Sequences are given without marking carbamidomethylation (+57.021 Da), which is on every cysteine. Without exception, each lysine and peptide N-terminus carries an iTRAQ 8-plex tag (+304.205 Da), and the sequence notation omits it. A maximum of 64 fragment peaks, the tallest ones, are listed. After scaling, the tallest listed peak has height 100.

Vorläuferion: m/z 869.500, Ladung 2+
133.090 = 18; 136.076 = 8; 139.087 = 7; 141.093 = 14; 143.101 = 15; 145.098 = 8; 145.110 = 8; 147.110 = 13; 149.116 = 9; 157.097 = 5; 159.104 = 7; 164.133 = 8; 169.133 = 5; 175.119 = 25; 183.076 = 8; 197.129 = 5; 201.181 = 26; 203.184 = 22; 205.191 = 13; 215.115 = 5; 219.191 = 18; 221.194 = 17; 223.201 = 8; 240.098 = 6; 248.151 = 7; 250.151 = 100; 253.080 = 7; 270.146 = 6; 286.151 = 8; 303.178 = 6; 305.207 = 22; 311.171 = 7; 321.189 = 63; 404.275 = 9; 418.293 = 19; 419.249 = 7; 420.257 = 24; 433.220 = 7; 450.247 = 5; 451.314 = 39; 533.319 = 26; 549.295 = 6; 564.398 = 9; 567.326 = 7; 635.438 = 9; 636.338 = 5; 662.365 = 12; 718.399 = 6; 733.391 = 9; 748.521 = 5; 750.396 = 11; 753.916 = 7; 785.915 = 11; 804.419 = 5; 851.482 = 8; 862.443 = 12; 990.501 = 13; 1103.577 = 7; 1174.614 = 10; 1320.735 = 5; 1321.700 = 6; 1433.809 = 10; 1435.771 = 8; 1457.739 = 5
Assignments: {"451.314": "y1 +K", "564.398": "y2 +L", "635.438": "y3 +A", "748.521": "y4 +L", "1320.735": "y9", "418.293": "b1 +L", "533.319": "b2 +D", "662.365": "b3 +E", "733.391": "b4 +A", "862.443": "b5 +E", "990.501": "b6 +Q", "1103.577": "b7 +L", "1174.614": "b8 +A"}
Peptide matches:
- LDEAEQLALK (45%)
- LDEAEQIALK (45%)
The sequence fits with Ile and with Leu.
Precursor neutral mass: 1736.985 Da

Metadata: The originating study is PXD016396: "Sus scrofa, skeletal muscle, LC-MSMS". The sample originates from Sus scrofa domesticus. Sample conditions: run type: fraction series; strain: Duroc x Landrace x Large White crossbred; material: longissimus dorsi skeletal muscle; multiplexed diets: control (1.31% lysine), lysine deficiency (0.83% lysine), lysine rescue, pooled reference; fraction: 8. For digestion, trypsin was used. For these measurements the instrument was Orbitrap Fusion and fragmentation was done by HCD.